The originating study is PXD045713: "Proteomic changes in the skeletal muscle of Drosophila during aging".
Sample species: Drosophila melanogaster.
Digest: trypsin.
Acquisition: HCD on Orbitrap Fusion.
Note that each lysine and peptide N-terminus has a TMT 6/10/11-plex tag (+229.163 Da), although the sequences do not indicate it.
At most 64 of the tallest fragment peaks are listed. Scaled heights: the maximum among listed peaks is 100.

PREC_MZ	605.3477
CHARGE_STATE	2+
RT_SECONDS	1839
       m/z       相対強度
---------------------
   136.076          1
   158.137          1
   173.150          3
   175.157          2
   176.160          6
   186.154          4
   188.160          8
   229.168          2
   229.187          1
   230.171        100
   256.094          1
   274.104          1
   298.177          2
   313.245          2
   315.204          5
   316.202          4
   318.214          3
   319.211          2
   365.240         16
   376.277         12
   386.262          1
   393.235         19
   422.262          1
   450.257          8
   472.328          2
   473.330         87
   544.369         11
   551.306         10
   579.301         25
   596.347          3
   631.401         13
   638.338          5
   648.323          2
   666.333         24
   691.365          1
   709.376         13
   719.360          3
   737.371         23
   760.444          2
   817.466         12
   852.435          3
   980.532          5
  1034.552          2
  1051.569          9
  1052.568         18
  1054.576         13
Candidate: YGESAPK 0.99
Chemical formula: C49[13C]8H90N10[15N]2O16
Theoretical neutral mass: 1208.6807 Da
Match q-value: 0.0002
Source protein: Cytochrome c oxidase assembly factor 3, mitochondrial (Ccdc56, P0DKM0)
Location: 12-18
Taxon: Drosophila melanogaster
Observed mass: 1208.681 Da
Stretches of unproven order: none
Assignments: 376.277 -> y1; 473.330 -> y2; 544.369 -> y3; 631.401 -> y4; 316.202 -> y4++; 760.444 -> y5; 817.466 -> y6; 393.235 -> b1; 450.257 -> b2; 579.301 -> b3; 666.333 -> b4; 737.371 -> b5; 648.323 -> b4-H2O; 719.360 -> b5-H2O; 365.240 -> a1; 422.262 -> a2; 551.306 -> a3; 638.338 -> a4; 709.376 -> a5; 596.347 -> precursor-H2O++; 256.094 -> int GES-H2O; 274.104 -> int GES; 136.076 -> immonium Y; 230.171 -> intact tag